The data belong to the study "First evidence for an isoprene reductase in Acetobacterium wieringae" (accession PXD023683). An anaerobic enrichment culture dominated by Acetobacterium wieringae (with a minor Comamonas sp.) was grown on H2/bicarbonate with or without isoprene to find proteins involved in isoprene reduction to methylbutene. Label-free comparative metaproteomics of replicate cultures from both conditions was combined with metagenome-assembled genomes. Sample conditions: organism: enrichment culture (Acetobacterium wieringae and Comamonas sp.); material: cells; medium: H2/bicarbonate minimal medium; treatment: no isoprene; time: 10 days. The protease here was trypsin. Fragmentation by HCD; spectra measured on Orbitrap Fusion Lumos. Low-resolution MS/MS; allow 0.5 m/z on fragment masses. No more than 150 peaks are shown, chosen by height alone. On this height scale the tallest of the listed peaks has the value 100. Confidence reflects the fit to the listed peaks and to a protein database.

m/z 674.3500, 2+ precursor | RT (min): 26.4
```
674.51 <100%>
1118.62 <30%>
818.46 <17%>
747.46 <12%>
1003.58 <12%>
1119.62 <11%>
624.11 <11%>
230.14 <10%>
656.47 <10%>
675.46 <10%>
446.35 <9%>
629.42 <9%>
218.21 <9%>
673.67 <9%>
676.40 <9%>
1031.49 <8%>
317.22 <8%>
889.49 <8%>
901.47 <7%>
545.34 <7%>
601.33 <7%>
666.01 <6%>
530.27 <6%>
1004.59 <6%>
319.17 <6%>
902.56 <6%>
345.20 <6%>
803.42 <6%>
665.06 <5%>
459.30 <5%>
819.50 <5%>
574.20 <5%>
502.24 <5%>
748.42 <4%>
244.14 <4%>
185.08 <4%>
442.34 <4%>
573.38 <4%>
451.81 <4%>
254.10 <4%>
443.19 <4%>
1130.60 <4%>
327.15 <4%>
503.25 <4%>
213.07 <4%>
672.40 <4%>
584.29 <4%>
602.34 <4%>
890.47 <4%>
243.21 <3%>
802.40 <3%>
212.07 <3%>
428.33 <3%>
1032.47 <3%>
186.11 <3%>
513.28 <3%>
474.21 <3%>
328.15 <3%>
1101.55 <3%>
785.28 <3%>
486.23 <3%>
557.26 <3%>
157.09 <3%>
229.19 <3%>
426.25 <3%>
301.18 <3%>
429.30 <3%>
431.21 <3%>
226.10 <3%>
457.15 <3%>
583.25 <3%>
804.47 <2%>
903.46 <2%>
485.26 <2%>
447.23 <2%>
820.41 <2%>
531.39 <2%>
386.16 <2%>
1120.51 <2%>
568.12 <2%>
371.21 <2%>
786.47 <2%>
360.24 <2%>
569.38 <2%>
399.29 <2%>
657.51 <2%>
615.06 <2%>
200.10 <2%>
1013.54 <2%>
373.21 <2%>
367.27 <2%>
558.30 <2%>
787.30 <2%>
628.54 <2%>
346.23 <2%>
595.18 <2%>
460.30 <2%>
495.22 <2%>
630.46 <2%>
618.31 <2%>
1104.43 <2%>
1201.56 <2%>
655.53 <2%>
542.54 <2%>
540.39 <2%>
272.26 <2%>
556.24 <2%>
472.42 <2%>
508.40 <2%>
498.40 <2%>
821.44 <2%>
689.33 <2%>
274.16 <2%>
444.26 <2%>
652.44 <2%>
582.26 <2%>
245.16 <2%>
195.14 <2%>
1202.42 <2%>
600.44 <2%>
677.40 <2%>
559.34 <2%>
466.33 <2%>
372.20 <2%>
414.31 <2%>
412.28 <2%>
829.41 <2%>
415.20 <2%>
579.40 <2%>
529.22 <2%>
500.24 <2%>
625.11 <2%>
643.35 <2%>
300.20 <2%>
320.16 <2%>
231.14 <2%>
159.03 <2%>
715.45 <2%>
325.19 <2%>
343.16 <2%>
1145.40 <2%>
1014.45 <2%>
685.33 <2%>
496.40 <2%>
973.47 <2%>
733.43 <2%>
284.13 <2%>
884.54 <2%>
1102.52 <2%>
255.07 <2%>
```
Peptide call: TKDNAAAMVEVAK
P(correct): 99%
Modifications: none
Theoretical neutral mass: 1346.6864 Da
Share of listed intensity explained: 42%
Backbone bonds with an ion: 12 of 12
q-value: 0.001
Measured neutral mass: 1346.685 Da
Specificity: one end was not made by the enzyme
Order not fixed by the main ion series: none
Fragment ions:
mz,ion
212.07,b(2)-H2O
213.07,b(2)-NH3
218.21,y(2)
230.14,b(2)
300.20,y(3)-NH3
317.22,y(3) or a(3)
327.15,b(3)-H2O
345.20,b(3)
431.21,a(4)
446.35,y(4)
447.23,y(4)+i
459.30,b(4)
460.30,b(4)+i
502.24,a(5)
513.28,b(5)-NH3
530.27,b(5)
531.39,b(5)+i
545.34,y(5)
583.25,b(6)-H2O
584.29,b(6)-NH3
601.33,b(6)
602.34,b(6)+i
624.11,y(12)(2+)
676.40,y(6)
677.40,y(6)+i
747.46,y(7)
748.42,y(7)+i
803.42,b(8)
804.47,b(8)+i
818.46,y(8)
819.50,y(8)+i
884.54,b(9)-H2O
889.49,y(9)
890.47,y(9)+i
1003.58,y(10)
1004.59,y(10)+i
1013.54,b(10)-H2O
1031.49,b(10)
1032.47,b(10)+i
1101.55,y(11)-NH3
1102.52,y(11)-NH3+i
1118.62,y(11)
1119.62,y(11)+i
1130.60,b(11)
1201.56,b(12)
1202.42,b(12)+i